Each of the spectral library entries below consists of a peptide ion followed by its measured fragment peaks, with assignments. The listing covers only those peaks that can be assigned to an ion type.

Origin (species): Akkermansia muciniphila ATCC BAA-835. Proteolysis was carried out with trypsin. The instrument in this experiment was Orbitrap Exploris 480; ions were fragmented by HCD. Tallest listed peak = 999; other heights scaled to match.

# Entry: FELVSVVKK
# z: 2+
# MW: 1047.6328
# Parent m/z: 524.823
M/Z | Rel. Int. | label
---: | ---: | ---:
102.054 | 36 | imm(E)
120.081 | 774 | imm(F)
129.102 | 199 | y1-18
130.086 | 32 | y1-17
147.113 | 89 | y1
185.164 | 64 | internal LV-28
187.108 | 25 | internal VS
213.159 | 32 | internal LV
215.139 | 26 | internal EL-28
228.170 | 89 | internal VK
243.134 | 17 | internal EL
249.123 | 835 | a2
257.197 | 38 | y2-18
258.179 | 12 | y2-17
268.165 | 36 | internal VSV-18
275.208 | 176 | y2
277.118 | 902 | b2
282.181 | 17 | internal LVS-18
286.176 | 70 | internal VSV
300.192 | 22 | internal LVS
342.201 | 10 | internal ELV
357.251 | 20 | y3-17
374.276 | 120 | y3
385.245 | 55 | internal VSVV
386.768 | 65 | y7^2
390.202 | 235 | b3
399.259 | 73 | internal LVSV
429.237 | 11 | internal ELVS
442.285 | 71 | y8-18^2
451.289 | 31 | y8^2
461.277 | 28 | a4
473.346 | 59 | y4
489.269 | 24 | b4
542.363 | 18 | y5-18
558.292 | 22 | b5-18
560.376 | 527 | y5
641.433 | 15 | y6-18
657.364 | 25 | b6-18
659.444 | 497 | y6
754.515 | 30 | y7-18
772.529 | 999 | y7
774.441 | 14 | b7
883.567 | 38 | y8-18
901.573 | 269 | y8
END
Conf.: very high

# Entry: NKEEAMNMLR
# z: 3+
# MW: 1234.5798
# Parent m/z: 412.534
M/Z | Rel. Int. | label
---: | ---: | ---:
102.055 | 49 | imm(E)
104.053 | 696 | imm(M)
158.092 | 30 | y1-17
175.119 | 219 | y1
218.096 | 33 | internal MN-28
226.118 | 79 | b2-17
243.145 | 82 | b2
246.090 | 65 | internal MN
271.176 | 62 | y2-17
288.203 | 254 | y2
312.121 | 21 | internal EEA-18
330.128 | 48 | internal EEA
354.178 | 45 | b3-18
355.162 | 23 | b3-17
359.172 | 25 | internal NML
372.188 | 64 | b3
402.218 | 20 | y3-17
419.243 | 361 | y3
458.225 | 51 | internal KEEA
483.219 | 45 | b4-18
484.205 | 27 | b4-17
501.230 | 179 | b4
516.260 | 344 | y4-17
533.286 | 999 | y4
554.256 | 131 | b5-18
555.245 | 80 | b5-17
572.267 | 385 | b5
647.299 | 158 | y5-17
664.327 | 162 | y5
685.302 | 18 | b6-18
703.308 | 59 | b6
718.339 | 21 | y6-17
735.368 | 20 | y6
817.347 | 25 | b7
END
Conf.: very high

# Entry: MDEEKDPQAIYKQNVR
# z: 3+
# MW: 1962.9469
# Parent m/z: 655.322
M/Z | Rel. Int. | label
---: | ---: | ---:
101.071 | 63 | imm(Q)
104.053 | 496 | imm(M)
136.076 | 154 | imm(Y)
175.119 | 254 | y1
219.080 | 146 | a2
226.119 | 136 | internal PQ
245.077 | 98 | internal DE
247.075 | 340 | b2
297.155 | 70 | internal PQA
322.697 | 75 | y5^2
373.172 | 69 | internal EKD
374.120 | 74 | internal DEE
376.118 | 173 | b3
388.233 | 87 | y3
404.227 | 171 | y6^2
487.201 | 96 | b8^2
496.288 | 85 | y8^2
502.212 | 76 | internal DEEK
505.158 | 98 | b4
516.288 | 523 | y4
522.718 | 122 | b9^2
573.305 | 80 | internal PQAIY
608.844 | 826 | y10^2
611.646 | 210 | y15^3
644.384 | 463 | y5
649.654 | 137 | precursor-17^3
666.357 | 222 | y11^2
730.407 | 275 | y12^2
748.279 | 290 | b6
786.408 | 84 | y13-17^2
794.934 | 197 | y13^2
807.446 | 999 | y6
850.438 | 69 | y14-18^2
859.447 | 215 | y14^2
916.963 | 310 | y15^2
920.534 | 287 | y7
991.567 | 304 | y8
1044.432 | 218 | b9
1157.513 | 68 | b10
1216.681 | 316 | y10
END
Conf.: very high

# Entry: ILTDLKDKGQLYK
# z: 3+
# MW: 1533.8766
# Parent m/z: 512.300
M/Z | Rel. Int. | label
---: | ---: | ---:
101.108 | 86 | imm(K)
129.102 | 999 | y1-18
130.086 | 183 | y1-17
136.075 | 38 | imm(Y)
147.113 | 362 | y1
199.180 | 300 | a2
227.175 | 72 | b2
310.176 | 103 | y2
330.166 | 52 | internal LTD
423.258 | 36 | y3
490.283 | 78 | y8^2
506.296 | 58 | precursor-18^3
534.290 | 132 | y4-17
546.824 | 312 | y9^2
595.334 | 33 | y10-18^2
604.337 | 85 | y10^2
608.339 | 75 | y5
654.862 | 664 | y11^2
711.403 | 417 | y12^2
736.436 | 56 | y6
833.443 | 32 | y7-18
851.459 | 126 | y7
979.562 | 83 | y8
1092.642 | 41 | y9
END
Conf.: very high